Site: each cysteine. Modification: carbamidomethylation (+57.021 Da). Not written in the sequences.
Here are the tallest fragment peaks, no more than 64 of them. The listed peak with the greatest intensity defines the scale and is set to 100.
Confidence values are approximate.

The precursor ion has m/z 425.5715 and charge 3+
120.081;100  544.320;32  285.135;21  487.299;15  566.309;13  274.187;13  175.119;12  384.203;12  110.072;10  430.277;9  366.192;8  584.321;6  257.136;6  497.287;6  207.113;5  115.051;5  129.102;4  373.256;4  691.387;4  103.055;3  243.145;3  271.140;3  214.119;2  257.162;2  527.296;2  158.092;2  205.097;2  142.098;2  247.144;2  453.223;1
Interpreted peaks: 175.119 -> y1, 274.187 -> y2, 373.256 -> y3, 430.277 -> y4, 487.299 -> y5, 544.320 -> y6, 691.387 -> y7, 285.135 -> b2, 384.203 -> b3, 497.287 -> b4, 584.321 -> b5, 158.092 -> y1-NH3, 257.162 -> y2-NH3, 527.296 -> y6-NH3, 566.309 -> b5-H2O, 257.136 -> a2, 115.051 -> internal GG, 205.097 -> internal FG, 214.119 -> internal GGV, 247.144 -> internal FV, 271.140 -> internal GGGV, 110.072 -> imm. H, 120.081 -> imm. F
Leading candidate: HFVISFGGGVVR, probability 0.99
PTMs: none | Elemental formula: C60H91N17O14 | Error: -0.4 ppm | Backbone bonds with an ion: 10 of 11 | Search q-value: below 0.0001 | Precursor neutral mass: 1273.693 Da | Residues the ladder does not order: H1-F2

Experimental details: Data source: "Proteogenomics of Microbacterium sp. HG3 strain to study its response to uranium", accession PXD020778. The origin of the sample is Microbacterium sp. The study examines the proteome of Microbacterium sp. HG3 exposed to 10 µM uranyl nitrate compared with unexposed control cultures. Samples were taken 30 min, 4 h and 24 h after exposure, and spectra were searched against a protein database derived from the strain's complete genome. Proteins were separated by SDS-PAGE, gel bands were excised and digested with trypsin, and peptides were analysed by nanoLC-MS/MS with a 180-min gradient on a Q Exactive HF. The sample: strain: HG3. Enzyme used for proteolysis: trypsin. Spectrometer: Q Exactive HF.